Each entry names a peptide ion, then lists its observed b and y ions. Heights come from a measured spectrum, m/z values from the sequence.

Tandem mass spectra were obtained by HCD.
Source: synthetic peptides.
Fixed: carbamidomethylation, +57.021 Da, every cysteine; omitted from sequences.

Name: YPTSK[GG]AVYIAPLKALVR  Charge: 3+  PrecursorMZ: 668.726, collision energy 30
175.119; 8 y1
261.123; 9 b2
274.187; 2 y2
293.705; 3 y5++
350.247; 1 y6++
362.171; 5 b3
387.271; 3 y3
398.774; 59 y7++
431.227; 6 b7++
434.292; 24 y8++
458.309; 17 y4
490.834; 4 y9++
512.759; 8 b8++
569.301; 3 b9++
572.366; 7 y10++
586.404; 20 y5
604.819; 2 b10++
621.900; 4 y11++
657.419; 9 y12++
691.341; 3 b5
699.488; 11 y6
762.378; 7 b6
778.488; 4 y13++
796.540; 100 y7
822.004; 13 y14++
861.446; 18 b7
867.577; 36 y8
872.528; 16 y15++
921.054; 7 y16++
980.661; 11 y9
1024.510; 17 b8
1137.594; 5 b9
1143.725; 9 y10
1208.631; 7 b10
1242.793; 3 y11
1313.830; 2 y12

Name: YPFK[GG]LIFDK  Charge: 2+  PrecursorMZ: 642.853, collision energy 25
147.113; 10 y1
261.123; 10 b2
262.140; 11 y2
408.192; 4 b3
409.208; 18 y3
512.795; 17 y7++
522.292; 8 y4
561.321; 100 y8++
569.800; 1 b8++
635.376; 10 y5
650.330; 7 b4
763.414; 7 b5
876.498; 15 b6
877.514; 14 y6
1023.566; 9 b7
1024.583; 30 y7
1121.635; 10 y8
1138.593; 12 b8

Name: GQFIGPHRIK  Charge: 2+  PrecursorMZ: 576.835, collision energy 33
147.113; 32 y1
186.087; 66 b2
260.197; 3 y2
333.156; 40 b3
354.219; 15 y6++
410.761; 11 y7++
416.298; 10 y3
447.241; 6 b8++
484.295; 18 y8++
650.410; 29 y5
707.431; 100 y6
820.515; 34 y7
893.474; 4 b8
967.584; 31 y8

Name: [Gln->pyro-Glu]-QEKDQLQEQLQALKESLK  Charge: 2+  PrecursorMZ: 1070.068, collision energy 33
147.113; 28 y1
241.082; 6 b2
260.197; 17 y2
347.229; 64 y3
369.177; 16 b3
476.271; 66 y4
484.204; 100 b4
555.757; 2 b9++
604.366; 72 y5
612.262; 62 b5
676.328; 2 b11++
707.899; 2 y12++
711.847; 3 b12++
717.451; 34 y6
725.346; 37 b6
788.488; 46 y7
828.470; 4 y14++
853.405; 18 b7
885.983; 4 y15++
896.957; 5 b15++
916.546; 23 y8
950.031; 5 y16++
982.448; 11 b8
997.015; 2 b17++
1029.630; 24 y9
1110.506; 11 b9
1157.689; 22 y10
1223.590; 9 b10
1286.731; 29 y11
1351.649; 7 b11
1414.790; 26 y12
1422.686; 7 b12
1527.874; 14 y13
1535.770; 4 b13
1655.933; 4 y14
1770.960; 3 y15
1792.908; 2 b15

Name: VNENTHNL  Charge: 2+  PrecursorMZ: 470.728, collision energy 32
132.102; 29 y1
214.119; 56 b2
246.145; 8 y2
343.161; 6 b3
383.204; 69 y3
484.251; 39 y4
598.294; 47 y5
727.337; 64 y6
841.380; 100 y7

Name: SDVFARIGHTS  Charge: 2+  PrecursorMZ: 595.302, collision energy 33
106.050; 10 y1
203.066; 58 b2
207.098; 37 y2
302.135; 59 b3
344.156; 13 y3
444.738; 13 y8++
492.257; 32 b9++
494.272; 29 y9++
514.262; 7 y5
542.780; 25 b10++
551.786; 10 y10++
670.363; 20 y6
676.341; 24 b6
741.400; 57 y7
789.425; 10 b7
846.447; 52 b8
888.469; 100 y8
983.506; 29 b9
987.537; 23 y9